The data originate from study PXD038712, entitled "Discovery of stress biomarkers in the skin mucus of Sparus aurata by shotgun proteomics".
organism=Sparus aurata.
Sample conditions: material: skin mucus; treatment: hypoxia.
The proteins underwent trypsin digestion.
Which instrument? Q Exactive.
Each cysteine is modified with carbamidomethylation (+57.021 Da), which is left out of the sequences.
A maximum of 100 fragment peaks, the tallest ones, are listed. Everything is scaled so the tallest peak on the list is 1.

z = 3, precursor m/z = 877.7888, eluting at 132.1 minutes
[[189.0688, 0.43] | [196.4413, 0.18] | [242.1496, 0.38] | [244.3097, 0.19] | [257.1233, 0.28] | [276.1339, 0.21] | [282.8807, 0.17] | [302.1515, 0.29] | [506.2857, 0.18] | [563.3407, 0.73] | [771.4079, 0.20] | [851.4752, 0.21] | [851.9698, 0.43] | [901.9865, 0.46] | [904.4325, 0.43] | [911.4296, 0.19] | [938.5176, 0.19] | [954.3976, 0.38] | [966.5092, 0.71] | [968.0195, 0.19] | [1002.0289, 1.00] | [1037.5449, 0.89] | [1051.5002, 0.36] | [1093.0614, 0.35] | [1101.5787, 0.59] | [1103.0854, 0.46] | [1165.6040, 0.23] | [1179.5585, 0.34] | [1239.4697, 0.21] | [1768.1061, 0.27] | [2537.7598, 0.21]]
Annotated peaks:
y10²⁺ 563.3407
y15²⁺ 851.4752
y16²⁺ +T 901.9865
y17²⁺ +E 966.5092
y18²⁺ +A 1002.0289
y19²⁺ +A 1037.5449
y20²⁺ +Q 1101.5787
y21²⁺ +Q 1165.6040
b2 +GM 189.0688
b3 +L 302.1515
y20-NH3²⁺ 1093.0614
internal LQ 242.1496
internal QQ 257.1233
Suggested sequence: GMLQQAAETGLYQDLRPALLGTER
Posterior probability: 0.90
Molecular formula: C113H187N33O37S | Mass error: -1.5 ppm | Matched intensity: 58% | Bonds covered: 9 of 23 | Protein match: Methyltransferase-like protein 27 (LOC115591624, A0A671UQD7) | Protein positions: 99-122 | Protein's organism: Sparus aurata | Neutral mass: 2630.345 Da | Order not fixed by the main ion series: G1-M2, G10-D14, L15-R24